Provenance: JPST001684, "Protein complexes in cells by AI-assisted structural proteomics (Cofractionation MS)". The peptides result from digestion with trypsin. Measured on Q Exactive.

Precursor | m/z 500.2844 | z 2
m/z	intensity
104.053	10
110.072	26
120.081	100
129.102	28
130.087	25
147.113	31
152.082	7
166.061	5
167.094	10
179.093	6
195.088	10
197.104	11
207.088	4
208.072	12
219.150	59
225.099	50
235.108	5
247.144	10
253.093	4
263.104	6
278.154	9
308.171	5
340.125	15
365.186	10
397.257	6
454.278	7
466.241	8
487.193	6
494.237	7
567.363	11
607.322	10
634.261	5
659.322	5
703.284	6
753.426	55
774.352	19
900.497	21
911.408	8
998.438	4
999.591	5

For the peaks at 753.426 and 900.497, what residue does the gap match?
Peak-to-peak difference 147.071; matches phenylalanine (F), residue mass 147.068.

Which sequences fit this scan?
{"VFGELGHLK": "99%"}

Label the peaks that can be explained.
imm H (110.072), imm F (120.081), y1-H2O (129.102), y1-NH3 (130.087), y1 (147.113), internal GH-CO (167.094), internal GH (195.088), a2 (219.150), b2 (247.144), internal LGH (308.171), y3 (397.257), y4 (454.278), y5 (567.363), y7 (753.426), y8 (900.497)

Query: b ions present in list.
b2.

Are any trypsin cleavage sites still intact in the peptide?
None.